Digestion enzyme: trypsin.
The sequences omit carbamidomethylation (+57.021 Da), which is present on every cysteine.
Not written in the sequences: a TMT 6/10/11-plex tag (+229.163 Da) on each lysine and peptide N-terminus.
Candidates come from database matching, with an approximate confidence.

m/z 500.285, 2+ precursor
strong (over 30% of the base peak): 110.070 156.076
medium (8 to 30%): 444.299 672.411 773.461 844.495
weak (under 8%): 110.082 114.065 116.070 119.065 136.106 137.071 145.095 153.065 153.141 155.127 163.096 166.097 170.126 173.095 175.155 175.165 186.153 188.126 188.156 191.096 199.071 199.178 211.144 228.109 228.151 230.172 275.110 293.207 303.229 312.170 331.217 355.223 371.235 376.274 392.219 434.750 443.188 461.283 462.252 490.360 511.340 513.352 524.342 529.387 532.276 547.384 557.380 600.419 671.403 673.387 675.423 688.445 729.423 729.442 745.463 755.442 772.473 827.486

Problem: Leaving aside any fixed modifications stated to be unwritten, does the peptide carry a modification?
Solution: No, there is none to report.

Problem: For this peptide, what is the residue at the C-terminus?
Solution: H, histidine.

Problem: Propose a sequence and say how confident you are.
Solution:
1) TLLDTAH	good, 95%

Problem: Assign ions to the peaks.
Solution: imm H (110.070), y1 (156.076), intact tag (230.172), b1 (331.217), y4 (443.188), b2 (444.299), a3 (529.387), b3 (557.380), b4 (672.411), a5 (745.463), b5-H2O (755.442), b5 (773.461), b6 (844.495)

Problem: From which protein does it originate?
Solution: DNA-directed RNA polymerase subunit beta'' (rpoC2, A0A0S2IDB4, Haematococcus lacustris), residues 927 to 933; the same sequence is also encoded elsewhere (other genes: 1).

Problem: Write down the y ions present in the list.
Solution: y1 and y4.

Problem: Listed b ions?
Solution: b1, b2, b3, b4, b5 and b6.